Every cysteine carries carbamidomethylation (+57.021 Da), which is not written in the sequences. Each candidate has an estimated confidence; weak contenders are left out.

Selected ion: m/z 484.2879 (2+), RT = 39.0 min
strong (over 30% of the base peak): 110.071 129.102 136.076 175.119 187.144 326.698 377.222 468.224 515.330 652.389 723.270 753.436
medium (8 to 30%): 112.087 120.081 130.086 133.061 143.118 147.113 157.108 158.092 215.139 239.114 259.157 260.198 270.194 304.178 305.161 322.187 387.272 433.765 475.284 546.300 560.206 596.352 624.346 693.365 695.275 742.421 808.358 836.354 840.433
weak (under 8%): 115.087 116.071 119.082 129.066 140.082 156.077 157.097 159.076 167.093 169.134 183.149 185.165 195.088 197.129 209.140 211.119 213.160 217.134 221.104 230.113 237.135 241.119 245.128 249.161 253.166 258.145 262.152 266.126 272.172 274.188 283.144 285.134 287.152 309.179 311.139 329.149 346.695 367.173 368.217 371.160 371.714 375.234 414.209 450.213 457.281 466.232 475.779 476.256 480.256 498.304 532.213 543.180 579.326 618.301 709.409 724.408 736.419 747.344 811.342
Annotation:
175.119,y(1) +R
274.188,y(2) +V
387.272,y(3) +L
515.330,y(4) +Q
652.389,y(5) +H
326.698,y(5)++
753.436,y(6) +T
377.222,y(6)++
433.765,y(7)++ +L
215.139,b(2) +TL
157.108,y(1)-H2O
158.092,y(1)-NH3
498.304,y(4)-NH3
368.217,y(6)-H2O++
197.129,b(2)-H2O
187.144,a(2)
475.284,precursor-H2O++
475.779,precursor-NH3++
185.165,int(LV-CO)
211.119,int(TH-CO)
213.160,int(LV)
221.104,int(TH-H2O)
239.114,int(TH)
266.126,int(HQ)
367.173,int(THQ)
480.256,int(LTHQ)
110.071,imm. H
112.087,imm. R-NH3
Hits:
* TLTHQLVR - 99%
Modified residues: none
Formula: C42H74N14O12
Mass error: +0.2 ppm
Intensity explained: 46%
Bond coverage: 7 of 7
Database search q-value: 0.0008
Observed mass: 966.561 Da

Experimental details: Proteins were digested with trypsin. MS2 spectra: HCD, acquired on Orbitrap Exploris 480.